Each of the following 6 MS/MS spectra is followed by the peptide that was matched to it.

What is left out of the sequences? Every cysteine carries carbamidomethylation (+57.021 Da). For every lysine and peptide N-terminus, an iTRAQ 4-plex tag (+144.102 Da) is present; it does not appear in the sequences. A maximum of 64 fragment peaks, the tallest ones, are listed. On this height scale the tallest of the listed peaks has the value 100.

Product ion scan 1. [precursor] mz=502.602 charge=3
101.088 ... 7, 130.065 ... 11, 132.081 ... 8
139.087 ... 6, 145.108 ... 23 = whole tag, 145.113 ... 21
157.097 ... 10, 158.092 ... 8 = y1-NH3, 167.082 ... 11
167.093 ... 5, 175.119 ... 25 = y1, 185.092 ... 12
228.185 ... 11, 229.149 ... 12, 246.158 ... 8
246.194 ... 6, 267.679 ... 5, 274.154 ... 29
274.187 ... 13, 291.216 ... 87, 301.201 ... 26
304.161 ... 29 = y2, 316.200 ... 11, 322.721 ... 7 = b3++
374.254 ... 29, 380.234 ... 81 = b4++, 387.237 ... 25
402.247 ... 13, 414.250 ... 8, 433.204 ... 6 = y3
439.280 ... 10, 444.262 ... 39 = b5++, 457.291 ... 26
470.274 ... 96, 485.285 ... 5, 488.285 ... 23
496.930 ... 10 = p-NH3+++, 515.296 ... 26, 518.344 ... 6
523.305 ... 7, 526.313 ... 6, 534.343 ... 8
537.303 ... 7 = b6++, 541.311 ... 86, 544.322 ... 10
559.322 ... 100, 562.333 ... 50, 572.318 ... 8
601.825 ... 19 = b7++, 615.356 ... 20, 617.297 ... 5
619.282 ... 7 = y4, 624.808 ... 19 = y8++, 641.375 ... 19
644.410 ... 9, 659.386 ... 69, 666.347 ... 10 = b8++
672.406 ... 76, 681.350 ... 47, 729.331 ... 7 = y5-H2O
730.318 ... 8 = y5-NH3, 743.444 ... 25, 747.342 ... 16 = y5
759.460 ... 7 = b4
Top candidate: LNKDQWEER 99%
Theoretical neutral mass: 1504.7878 Da; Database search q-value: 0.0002; Source protein: Moesin (MSN, P26038); Residues whose order the peaks leave open: N2-K3

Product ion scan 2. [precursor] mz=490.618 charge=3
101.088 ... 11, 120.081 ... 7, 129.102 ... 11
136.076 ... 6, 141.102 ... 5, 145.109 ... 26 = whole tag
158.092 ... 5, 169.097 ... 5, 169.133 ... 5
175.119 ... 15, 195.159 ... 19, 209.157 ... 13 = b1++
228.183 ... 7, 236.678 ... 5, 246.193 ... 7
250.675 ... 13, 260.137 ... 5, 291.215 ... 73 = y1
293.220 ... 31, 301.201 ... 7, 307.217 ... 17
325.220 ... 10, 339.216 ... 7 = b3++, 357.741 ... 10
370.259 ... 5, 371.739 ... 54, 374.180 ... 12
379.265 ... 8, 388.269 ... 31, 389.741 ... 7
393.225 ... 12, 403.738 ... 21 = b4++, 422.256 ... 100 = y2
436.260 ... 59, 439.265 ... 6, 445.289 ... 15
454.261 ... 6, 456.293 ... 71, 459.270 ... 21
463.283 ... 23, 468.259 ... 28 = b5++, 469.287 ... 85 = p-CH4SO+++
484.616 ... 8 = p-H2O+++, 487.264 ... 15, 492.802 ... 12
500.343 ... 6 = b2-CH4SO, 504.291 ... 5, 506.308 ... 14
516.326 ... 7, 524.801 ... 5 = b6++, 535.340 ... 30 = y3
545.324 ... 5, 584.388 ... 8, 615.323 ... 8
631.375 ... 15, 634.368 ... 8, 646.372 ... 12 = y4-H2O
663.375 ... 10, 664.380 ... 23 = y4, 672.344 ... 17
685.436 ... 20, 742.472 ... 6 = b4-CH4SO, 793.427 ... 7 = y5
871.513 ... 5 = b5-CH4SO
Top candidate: KM(+15.99)LEEIMK 99%
Theoretical neutral mass: 1468.8359 Da; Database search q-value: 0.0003; Source protein: Fibrinogen gamma chain (FGG, P02679); Residues whose order the peaks leave open: M2-L3

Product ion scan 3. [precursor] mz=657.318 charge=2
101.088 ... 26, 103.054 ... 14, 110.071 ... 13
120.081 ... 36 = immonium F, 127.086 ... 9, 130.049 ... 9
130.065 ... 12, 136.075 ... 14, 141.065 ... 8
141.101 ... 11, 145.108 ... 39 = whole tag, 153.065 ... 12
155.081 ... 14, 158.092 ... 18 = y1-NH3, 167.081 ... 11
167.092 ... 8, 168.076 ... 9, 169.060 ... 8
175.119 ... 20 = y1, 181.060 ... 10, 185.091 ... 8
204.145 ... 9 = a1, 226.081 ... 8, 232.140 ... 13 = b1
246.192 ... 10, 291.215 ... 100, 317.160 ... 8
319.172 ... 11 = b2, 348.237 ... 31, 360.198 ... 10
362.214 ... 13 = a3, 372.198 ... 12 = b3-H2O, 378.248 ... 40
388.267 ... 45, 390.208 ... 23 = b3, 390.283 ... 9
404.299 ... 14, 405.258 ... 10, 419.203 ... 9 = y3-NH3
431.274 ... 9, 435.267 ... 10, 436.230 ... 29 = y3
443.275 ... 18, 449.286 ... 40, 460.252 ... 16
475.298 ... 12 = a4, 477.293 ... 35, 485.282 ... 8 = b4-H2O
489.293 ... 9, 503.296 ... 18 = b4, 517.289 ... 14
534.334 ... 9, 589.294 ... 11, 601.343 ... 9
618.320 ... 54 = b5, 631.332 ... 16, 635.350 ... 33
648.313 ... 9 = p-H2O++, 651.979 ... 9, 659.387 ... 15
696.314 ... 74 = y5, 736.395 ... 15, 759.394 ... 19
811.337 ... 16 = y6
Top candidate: SSALDMENFR 99%
Theoretical neutral mass: 1312.6203 Da; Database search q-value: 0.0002; Source protein: Inter-alpha-trypsin inhibitor heavy chain H2 (ITIH2, P19823); Residues whose order the peaks leave open: M6-E7, N8-F9

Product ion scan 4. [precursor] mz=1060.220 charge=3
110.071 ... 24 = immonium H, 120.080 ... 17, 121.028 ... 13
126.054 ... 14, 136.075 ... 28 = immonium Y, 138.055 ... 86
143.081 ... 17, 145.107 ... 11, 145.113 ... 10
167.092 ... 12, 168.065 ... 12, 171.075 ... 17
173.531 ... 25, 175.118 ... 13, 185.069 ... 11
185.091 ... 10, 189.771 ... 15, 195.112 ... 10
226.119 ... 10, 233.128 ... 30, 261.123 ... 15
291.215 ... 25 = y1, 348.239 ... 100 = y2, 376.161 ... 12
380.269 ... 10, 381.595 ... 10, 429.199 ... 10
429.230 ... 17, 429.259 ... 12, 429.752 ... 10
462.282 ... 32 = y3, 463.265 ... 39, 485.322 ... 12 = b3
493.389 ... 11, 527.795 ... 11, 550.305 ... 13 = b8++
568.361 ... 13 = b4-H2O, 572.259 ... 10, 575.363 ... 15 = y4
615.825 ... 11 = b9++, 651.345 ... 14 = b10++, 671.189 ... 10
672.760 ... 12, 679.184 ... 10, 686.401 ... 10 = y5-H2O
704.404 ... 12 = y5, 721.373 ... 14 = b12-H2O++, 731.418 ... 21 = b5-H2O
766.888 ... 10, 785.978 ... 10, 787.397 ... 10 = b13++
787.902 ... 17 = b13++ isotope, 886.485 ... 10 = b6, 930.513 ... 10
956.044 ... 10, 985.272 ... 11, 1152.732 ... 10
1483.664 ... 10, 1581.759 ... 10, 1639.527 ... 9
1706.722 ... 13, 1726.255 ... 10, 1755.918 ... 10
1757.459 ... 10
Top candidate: IVQTYHVNMAGTNPYTTITPQEINGK 90%
Theoretical neutral mass: 3177.6372 Da; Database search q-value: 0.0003; Source protein: Alpha-actinin-1 (ACTN1, P12814); Residues whose order the peaks leave open: I1-Q3, T4-H6, V7-N8, G11-N13, P14-Q21

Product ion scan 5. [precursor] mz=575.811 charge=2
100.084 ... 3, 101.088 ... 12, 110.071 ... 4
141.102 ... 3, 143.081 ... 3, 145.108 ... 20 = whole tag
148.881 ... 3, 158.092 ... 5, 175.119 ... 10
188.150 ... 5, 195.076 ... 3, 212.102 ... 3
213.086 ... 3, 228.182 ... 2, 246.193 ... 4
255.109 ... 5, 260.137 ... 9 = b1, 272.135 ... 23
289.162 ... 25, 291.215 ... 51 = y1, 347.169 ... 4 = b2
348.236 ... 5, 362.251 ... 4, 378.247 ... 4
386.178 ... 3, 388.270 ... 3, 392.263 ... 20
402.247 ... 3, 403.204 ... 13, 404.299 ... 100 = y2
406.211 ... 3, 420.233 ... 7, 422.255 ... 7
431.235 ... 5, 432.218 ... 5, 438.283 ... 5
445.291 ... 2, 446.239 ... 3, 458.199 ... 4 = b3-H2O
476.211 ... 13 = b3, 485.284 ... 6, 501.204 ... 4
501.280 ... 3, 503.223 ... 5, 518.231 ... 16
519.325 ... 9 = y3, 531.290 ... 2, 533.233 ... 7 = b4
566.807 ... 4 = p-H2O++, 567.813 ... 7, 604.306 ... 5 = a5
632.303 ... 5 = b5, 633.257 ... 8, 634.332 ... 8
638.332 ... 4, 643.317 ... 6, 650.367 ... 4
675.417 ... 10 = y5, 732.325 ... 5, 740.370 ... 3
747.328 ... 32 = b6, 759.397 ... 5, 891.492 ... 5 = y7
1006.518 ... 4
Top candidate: DSEGVDIK 99%
Theoretical neutral mass: 1149.6121 Da; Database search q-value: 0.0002; Source protein: Band 4.1-like protein 2 (EPB41L2, O43491); Residues whose order the peaks leave open: none

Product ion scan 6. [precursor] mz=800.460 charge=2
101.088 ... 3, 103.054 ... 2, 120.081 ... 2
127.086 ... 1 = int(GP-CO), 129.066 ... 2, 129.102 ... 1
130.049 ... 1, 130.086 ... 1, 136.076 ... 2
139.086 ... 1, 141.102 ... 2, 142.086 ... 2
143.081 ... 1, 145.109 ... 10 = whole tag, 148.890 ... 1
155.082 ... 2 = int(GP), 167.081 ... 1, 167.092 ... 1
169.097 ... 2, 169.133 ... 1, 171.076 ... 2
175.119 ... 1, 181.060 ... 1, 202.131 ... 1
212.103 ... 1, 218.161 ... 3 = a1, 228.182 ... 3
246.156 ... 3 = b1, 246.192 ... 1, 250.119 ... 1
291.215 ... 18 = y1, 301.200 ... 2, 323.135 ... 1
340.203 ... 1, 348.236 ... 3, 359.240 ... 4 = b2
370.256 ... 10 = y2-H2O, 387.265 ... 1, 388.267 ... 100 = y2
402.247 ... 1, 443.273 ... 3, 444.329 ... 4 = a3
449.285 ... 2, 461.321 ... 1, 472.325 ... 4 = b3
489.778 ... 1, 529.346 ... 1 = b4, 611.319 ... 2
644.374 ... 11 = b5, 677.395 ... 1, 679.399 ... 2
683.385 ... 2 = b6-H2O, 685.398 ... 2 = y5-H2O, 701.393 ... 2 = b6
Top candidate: TLLGDGPVVTDPK 99%
Theoretical neutral mass: 1598.9123 Da; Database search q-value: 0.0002; Source protein: Rho GDP-dissociation inhibitor 2 (ARHGDIB, P52566); Residues whose order the peaks leave open: P7-D11

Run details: Source species: Homo sapiens. The sample: material: brain vessel tissue; groups in itraq mix: control and three intracranial aneurysm subgroups (pooled). For digestion, trypsin was used. The peptide ions were fragmented by HCD; the mass spectrometer was LTQ Orbitrap.